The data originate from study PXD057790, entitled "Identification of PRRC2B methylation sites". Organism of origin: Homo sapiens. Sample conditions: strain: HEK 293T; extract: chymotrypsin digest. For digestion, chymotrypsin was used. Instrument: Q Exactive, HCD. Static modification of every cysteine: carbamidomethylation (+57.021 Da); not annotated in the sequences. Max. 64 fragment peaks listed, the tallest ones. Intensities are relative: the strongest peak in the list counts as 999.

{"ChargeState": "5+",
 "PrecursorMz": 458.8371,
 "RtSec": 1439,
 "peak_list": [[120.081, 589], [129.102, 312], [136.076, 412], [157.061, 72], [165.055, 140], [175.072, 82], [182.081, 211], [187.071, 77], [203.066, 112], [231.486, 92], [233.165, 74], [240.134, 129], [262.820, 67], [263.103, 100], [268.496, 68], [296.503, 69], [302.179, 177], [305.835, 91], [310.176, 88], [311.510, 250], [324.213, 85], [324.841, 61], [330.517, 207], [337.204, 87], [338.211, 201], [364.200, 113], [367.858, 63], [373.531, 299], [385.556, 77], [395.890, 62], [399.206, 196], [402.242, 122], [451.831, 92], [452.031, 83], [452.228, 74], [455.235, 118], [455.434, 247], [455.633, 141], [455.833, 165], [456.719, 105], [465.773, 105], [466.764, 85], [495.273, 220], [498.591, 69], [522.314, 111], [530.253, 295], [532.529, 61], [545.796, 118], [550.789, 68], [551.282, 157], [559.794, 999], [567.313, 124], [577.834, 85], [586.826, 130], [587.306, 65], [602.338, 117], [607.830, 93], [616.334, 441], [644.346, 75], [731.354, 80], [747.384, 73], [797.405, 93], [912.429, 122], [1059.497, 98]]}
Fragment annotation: y_1 = 182.081, y_2 = 310.176, y_4 = 567.313, y_6 = 797.405, y_6^2+ = 399.206, y_7 = 912.429, y_7^2+ = 456.719, y_8 = 1059.497, y_8^2+ = 530.253, b_5^2+ = 338.211, b_6^2+ = 402.242, b_6^3+ = 268.496, b_7^2+ = 466.764, b_7^3+ = 311.510, b_8^2+ = 495.273, b_8^3+ = 330.517, b_9^2+ = 559.794, b_9^3+ = 373.531, b_10^2+ = 616.334, b_12^2+ = 747.384, b_12^3+ = 498.591, b_9-18^2+ = 550.789, b_9-17^2+ = 551.282, precursor-18^5+ = 455.235, precursor-17^5+ = 455.434, internal-EG = 187.071, internal-FD = 263.103, F immonium = 120.081, Y immonium = 136.076, precursor-17^5+ iso1 = 455.633, precursor-17^5+ iso2 = 455.833
ID: RKPRHQEGEIFDTEKEKY
Probability correct: 99%
Mods: none | Elemental formula: C100H156N30O32 | Theoretical neutral mass: 2289.1502 Da | Explained intensity: 66% | Bonds covered: 11 of 17 | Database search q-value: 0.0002 | Observed mass: 2289.149 Da